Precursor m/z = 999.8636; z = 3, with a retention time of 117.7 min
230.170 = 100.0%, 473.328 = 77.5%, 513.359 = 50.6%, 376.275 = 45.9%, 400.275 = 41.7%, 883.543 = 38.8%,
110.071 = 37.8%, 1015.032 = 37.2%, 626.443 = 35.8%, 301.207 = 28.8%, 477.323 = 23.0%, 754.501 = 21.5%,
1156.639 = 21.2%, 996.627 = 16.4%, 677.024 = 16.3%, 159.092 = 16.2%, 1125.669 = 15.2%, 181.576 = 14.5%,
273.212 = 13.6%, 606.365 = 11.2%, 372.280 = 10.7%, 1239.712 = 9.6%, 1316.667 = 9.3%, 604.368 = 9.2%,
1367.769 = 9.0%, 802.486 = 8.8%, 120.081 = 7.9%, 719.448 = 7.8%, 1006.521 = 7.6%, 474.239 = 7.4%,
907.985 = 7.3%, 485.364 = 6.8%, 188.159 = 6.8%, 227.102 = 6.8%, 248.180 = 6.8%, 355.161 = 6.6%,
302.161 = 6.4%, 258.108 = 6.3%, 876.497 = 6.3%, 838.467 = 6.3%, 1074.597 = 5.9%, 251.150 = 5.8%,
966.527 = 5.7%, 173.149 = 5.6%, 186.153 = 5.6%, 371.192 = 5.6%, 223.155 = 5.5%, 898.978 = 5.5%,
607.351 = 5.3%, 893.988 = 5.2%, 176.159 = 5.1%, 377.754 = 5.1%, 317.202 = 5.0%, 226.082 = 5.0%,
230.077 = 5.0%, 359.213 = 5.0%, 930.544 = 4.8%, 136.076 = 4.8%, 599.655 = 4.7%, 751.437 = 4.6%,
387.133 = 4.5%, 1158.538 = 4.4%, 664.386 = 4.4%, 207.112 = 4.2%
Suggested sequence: [TMT6plex]-AVIIQELENQHLC[Carbamidomethyl]PEQM[Oxidation]LETK[TMT6plex]
Confidence in the match: 99%
Other possibilities: nothing close
Theoretical neutral mass: 2996.5717 Da | Precursor error: -0.9 ppm | Source protein: Thrombospondin type-1 domain-containing protein 7A (Thsd7a, Q69ZU6) | Protein positions: 1435-1455 | Measured neutral mass: 2996.569 Da | Order not shown by the fragments: H11-M17
Assigned peaks:
230.170 = 100.0% [tag ion], 473.328 = 77.5% [?], 513.359 = 50.6% [b3], 376.275 = 45.9% [y1], 400.275 = 41.7% [b2], 883.543 = 38.8% [b6],
110.071 = 37.8% [immonium H], 1015.032 = 37.2% [?], 626.443 = 35.8% [b4], 301.207 = 28.8% [b1], 477.323 = 23.0% [y2], 754.501 = 21.5% [b5],
1156.639 = 21.2% [y8-CH4SO], 996.627 = 16.4% [b7], 677.024 = 16.3% [?], 159.092 = 16.2% [?], 1125.669 = 15.2% [b8], 181.576 = 14.5% [?],
273.212 = 13.6% [a1], 606.365 = 11.2% [y3], 372.280 = 10.7% [a2], 1239.712 = 9.6% [b9], 1316.667 = 9.3% [y9-CH4SO], 604.368 = 9.2% [?],
1367.769 = 9.0% [b10], 802.486 = 8.8% [y5-CH4SO], 120.081 = 7.9% [?], 719.448 = 7.8% [y4], 1006.521 = 7.6% [?], 474.239 = 7.4% [?],
907.985 = 7.3% [?], 485.364 = 6.8% [a3], 188.159 = 6.8% [?], 227.102 = 6.8% [internal PE], 248.180 = 6.8% [?], 355.161 = 6.6% [internal PEQ],
302.161 = 6.4% [?], 258.108 = 6.3% [internal QE], 876.497 = 6.3% [?], 838.467 = 6.3% [?], 1074.597 = 5.9% [?], 251.150 = 5.8% [internal HL],
966.527 = 5.7% [?], 173.149 = 5.6% [?], 186.153 = 5.6% [?], 371.192 = 5.6% [internal IQE], 223.155 = 5.5% [internal HL-CO], 898.978 = 5.5% [?],
607.351 = 5.3% [?], 893.988 = 5.2% [?], 176.159 = 5.1% [?], 377.754 = 5.1% [?], 317.202 = 5.0% [?], 226.082 = 5.0% [?],
230.077 = 5.0% [?], 359.213 = 5.0% [?], 930.544 = 4.8% [y6-CH4SO], 136.076 = 4.8% [?], 599.655 = 4.7% [?], 751.437 = 4.6% [?],
387.133 = 4.5% [internal C[Carbamidomethyl]PE], 1158.538 = 4.4% [?], 664.386 = 4.4% [?], 207.112 = 4.2% [?]

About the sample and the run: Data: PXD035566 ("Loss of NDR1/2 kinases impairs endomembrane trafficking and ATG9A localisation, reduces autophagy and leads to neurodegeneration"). The sample was obtained from Mus musculus. Conditions of this sample: strain: C57BL/6J background; material: hippocampus; time: postnatal day 20; extract: total proteome (phospho-enrichment flow-through), high-pH reversed-phase fraction; tmt mix: 5 control and 5 Ndr1/2 double knockout hippocampi; fraction: high-pH fraction 4. Enzyme: trypsin. Fragment spectra were generated by HCD and measured on Orbitrap Eclipse.